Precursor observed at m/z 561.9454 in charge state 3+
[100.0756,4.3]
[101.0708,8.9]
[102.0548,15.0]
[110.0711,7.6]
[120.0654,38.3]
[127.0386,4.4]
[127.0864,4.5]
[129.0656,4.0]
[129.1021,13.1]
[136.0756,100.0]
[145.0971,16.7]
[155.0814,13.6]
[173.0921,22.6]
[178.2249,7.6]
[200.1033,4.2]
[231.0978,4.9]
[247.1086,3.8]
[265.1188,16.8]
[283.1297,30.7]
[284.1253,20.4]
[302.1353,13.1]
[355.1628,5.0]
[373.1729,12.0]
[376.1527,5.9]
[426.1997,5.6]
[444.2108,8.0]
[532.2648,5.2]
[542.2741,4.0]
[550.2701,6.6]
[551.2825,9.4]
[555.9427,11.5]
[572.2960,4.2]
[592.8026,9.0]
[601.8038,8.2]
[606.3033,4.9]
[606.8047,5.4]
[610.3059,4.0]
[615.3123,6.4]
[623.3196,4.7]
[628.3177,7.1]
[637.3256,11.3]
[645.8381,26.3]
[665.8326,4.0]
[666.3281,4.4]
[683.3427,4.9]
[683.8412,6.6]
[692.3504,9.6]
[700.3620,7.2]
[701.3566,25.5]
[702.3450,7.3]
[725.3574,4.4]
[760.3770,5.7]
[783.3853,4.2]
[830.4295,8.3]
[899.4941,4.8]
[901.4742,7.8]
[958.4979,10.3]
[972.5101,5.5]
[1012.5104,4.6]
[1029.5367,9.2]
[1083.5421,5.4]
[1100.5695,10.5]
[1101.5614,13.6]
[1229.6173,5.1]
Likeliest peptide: ATEAAKQKASDTAQYT, 0.99
Modifications: none
Elemental formula: C70H114N20O28
Precursor error: +1.9 ppm
Share of listed intensity explained: 68%
Bonds covered: 12 of 15
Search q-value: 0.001
Order not fixed by the main ion series: A1-T2, K8-A9, S10-D11
Matched peaks: 120.0654: y1, 283.1297: y2, 173.0921: b2, 302.1353: b3, 373.1729: b4, 444.2108: b5, 572.2960: b6, 700.3620: b7, 899.4941: b9, 1101.5614: b11, 551.2825: b11^2+, 601.8038: b12^2+, 637.3256: b13^2+, 701.3566: b14^2+, 102.0548: y1-H2O, 265.1188: y2-H2O, 155.0814: b2-H2O, 284.1253: b3-H2O, 355.1628: b4-H2O, 426.1997: b5-H2O, 683.3427: b7-NH3, 1083.5421: b11-H2O, 542.2741: b11-H2O^2+, 592.8026: b12-H2O^2+, 628.3177: b13-H2O^2+, 692.3504: b14-H2O^2+, 145.0971: a2, 555.9427: p-H2O^3+, 200.1033: internal-AQ, 231.0978: internal-TE, 101.0708: imm. Q, 136.0756: imm. Y

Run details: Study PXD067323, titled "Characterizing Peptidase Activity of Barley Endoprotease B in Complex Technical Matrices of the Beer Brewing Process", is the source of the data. Organisms in this study: Hordeum vulgare subsp. vulgare and Komagataella phaffii. Protease: none. The fragmentation method was HCD, and the measurements were made on Orbitrap Fusion Lumos.